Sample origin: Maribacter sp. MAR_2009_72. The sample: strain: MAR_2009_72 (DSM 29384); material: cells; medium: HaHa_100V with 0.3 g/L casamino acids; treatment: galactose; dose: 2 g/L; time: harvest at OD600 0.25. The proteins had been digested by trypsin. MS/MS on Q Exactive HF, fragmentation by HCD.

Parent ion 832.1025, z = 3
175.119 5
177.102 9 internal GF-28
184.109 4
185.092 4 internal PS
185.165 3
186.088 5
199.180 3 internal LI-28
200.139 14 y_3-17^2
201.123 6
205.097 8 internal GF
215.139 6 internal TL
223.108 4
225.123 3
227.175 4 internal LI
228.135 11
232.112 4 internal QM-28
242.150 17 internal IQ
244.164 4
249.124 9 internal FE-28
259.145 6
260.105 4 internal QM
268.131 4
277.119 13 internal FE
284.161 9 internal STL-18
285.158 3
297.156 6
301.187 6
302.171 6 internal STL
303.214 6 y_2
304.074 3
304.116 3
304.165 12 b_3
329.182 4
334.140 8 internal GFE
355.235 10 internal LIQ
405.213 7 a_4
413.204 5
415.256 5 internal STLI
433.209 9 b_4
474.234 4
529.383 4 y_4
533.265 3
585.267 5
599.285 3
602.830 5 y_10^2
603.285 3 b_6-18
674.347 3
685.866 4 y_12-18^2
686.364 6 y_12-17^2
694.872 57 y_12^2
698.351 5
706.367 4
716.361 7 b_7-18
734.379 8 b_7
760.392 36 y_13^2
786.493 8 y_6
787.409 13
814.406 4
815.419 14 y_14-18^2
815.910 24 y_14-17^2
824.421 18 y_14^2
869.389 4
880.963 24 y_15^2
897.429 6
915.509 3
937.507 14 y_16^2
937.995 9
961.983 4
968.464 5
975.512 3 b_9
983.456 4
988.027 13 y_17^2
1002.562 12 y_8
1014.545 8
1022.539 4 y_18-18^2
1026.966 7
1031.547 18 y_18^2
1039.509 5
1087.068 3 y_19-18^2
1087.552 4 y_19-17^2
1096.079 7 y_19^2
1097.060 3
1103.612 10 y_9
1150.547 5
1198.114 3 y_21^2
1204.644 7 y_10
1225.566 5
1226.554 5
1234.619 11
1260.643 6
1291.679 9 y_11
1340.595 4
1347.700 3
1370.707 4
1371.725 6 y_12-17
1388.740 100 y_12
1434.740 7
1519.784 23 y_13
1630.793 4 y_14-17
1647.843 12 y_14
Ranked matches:
1) VGFESTLIQMPSTTSEQELLRK (confidence 0.99)
Calculated monoisotopic mass: 2493.2785 Da | Precursor error: +2.9 ppm | Matched intensity: 73% | Observed mass: 2493.286 Da